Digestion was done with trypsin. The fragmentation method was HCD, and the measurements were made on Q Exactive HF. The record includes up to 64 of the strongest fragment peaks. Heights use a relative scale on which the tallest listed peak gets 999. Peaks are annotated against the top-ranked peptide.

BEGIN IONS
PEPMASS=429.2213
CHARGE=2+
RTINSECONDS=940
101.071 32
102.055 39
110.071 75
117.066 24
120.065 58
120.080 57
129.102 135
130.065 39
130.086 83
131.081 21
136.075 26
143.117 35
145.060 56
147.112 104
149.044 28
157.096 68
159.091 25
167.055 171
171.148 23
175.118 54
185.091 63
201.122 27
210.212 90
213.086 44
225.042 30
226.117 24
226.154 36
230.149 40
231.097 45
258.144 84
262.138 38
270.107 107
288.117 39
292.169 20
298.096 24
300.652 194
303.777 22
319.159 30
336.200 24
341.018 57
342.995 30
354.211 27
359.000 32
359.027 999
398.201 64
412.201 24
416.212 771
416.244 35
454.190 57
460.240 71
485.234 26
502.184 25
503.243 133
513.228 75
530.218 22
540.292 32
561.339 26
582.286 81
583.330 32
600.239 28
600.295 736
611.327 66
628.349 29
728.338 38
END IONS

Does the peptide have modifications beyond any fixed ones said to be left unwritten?
None.

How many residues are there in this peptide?
Length: 9 residues.

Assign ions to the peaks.
147.112 y1+
262.138 y2+
319.159 y3+
416.212 y4+
503.243 y5+
600.295 y6+
300.652 y6++
145.060 b2+
258.144 b3+
129.102 y1-H2O+
130.086 y1-NH3+
398.201 y4-H2O+
485.234 y5-H2O+
582.286 y6-H2O+
117.066 a2+
230.149 a3+
157.096 internal-PS-CO
185.091 internal-PS
270.107 internal-PGD
454.190 internal-PSPGD

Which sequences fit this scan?
SGIPSPGDK
Confidence: 0.99

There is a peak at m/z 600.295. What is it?
The m/z 600.295 peak is y6+, meaning the last 6 residues (PSPGDK), charge 1+.